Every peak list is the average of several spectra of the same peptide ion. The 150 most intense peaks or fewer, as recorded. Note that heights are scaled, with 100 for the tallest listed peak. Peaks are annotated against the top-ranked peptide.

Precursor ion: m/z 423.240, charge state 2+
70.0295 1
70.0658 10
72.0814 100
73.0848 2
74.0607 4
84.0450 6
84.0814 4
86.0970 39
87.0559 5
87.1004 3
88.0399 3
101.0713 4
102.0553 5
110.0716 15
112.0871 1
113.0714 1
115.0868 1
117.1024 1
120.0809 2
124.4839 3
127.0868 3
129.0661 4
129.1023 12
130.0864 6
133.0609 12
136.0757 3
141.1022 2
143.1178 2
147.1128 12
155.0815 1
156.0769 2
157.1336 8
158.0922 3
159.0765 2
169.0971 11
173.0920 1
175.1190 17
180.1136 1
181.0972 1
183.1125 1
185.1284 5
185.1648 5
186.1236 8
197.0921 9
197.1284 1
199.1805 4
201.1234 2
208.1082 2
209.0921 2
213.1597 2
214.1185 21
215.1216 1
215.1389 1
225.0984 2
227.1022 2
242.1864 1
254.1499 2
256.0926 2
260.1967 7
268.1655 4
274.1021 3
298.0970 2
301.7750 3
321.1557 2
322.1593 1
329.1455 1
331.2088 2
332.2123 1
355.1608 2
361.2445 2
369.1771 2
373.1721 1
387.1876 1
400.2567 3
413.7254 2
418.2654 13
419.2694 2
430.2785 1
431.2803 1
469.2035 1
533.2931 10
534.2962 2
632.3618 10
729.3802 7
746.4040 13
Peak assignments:
| m/z | ion |
|---|---|
| 147.1128 | y(1) +K |
| 260.1967 | y(2) +L |
| 361.2445 | y(3) +T |
| 418.2654 | y(4) +G |
| 533.2931 | y(5) +D |
| 632.3618 | y(6) +V |
| 746.4040 | y(7) +N |
| 214.1185 | b(2) +VN |
| 129.1023 | y(1)-H2O |
| 130.0864 | y(1)-NH3 |
| 242.1864 | y(2)-H2O |
| 400.2567 | y(4)-H2O |
| 201.1234 | y(4)-NH3(2+) |
| 729.3802 | y(7)-NH3 |
| 197.0921 | b(2)-NH3 |
| 186.1236 | a(2) |
| 159.0765 | internal-GT |
| 197.1284 | internal-TL-H2O |
| 215.1389 | internal-TL |
| 256.0926 | internal-DGT-H2O |
| 274.1021 | internal-DGT |
| 329.1455 | internal-NVD |
| 373.1721 | internal-VDGT |
| 387.1876 | internal-DGTL |
| 72.0814 | immonium V |
| 74.0607 | immonium T |
| 84.0814 | immonium K-NH3 |
| 86.0970 | immonium L/I |
| 87.0559 | immonium N |
| 88.0399 | immonium D |
| 73.0848 | immonium V+i |
| 87.1004 | immonium L/I+i |
| 215.1216 | b(2)+i |
| 419.2694 | y(4)+i |
| 534.2962 | y(5)+i |
Interpretation: VNVDGTLK
Confidence in the match: 99%
Modified residues: none; Formula: C36H64N10O13; Calculated mass: 844.4654 Da; Share of listed intensity explained: 65%; From protein: Translocation and assembly module subunit TamB (tamB, P39321); Position in protein: 499-506; Residues whose order the peaks leave open: none

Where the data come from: Species: Escherichia coli. Fragmented using HCD.